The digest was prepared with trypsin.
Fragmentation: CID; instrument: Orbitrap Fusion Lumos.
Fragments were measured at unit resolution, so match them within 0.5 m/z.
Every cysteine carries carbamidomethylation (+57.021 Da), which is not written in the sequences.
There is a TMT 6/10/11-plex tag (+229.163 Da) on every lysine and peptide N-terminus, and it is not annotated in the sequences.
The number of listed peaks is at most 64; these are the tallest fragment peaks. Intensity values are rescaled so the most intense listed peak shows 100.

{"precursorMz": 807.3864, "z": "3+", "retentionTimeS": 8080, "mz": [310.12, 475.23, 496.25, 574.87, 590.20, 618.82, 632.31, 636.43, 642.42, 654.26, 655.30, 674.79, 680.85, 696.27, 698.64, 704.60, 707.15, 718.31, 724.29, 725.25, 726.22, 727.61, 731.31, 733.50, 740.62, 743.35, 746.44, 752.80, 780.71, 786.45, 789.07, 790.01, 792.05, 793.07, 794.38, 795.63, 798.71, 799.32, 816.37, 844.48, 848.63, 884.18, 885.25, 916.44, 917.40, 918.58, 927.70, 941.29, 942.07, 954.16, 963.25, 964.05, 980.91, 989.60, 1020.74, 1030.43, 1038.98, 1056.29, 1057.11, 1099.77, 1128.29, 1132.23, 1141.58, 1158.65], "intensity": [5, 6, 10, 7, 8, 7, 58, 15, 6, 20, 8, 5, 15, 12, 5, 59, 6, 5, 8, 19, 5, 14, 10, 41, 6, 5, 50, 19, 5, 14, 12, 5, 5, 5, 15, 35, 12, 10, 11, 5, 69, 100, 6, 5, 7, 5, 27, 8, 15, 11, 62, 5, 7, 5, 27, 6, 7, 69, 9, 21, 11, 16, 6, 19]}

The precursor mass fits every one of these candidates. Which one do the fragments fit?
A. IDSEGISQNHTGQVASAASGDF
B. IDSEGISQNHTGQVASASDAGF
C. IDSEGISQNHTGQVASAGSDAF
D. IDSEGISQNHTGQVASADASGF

Candidate D. Count of matched b and y ions: 15 for A, 16 for B, 15 for C and 19 for D.

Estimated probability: 0.99
Peak assignments: b(15)^2 at 884.18, b(19)^2 at 1056.29, b(14)^2 at 848.63, b(17)^2 at 963.25, b(18)^2 at 1020.74, b(16)^2 at 927.70, b(20)^2 at 1099.77, y(7) at 654.26, y(8) at 725.25, b(13)^2 at 798.71, y(16)^2 at 789.07, b(21)^2 at 1128.29, b(17)-H2O^2 at 954.16, a(6) at 816.37, y(5) at 496.25, b(5) at 731.31, y(7) isotope at 655.30, y(8) isotope at 726.22, y(3) at 310.12, b(6) at 844.48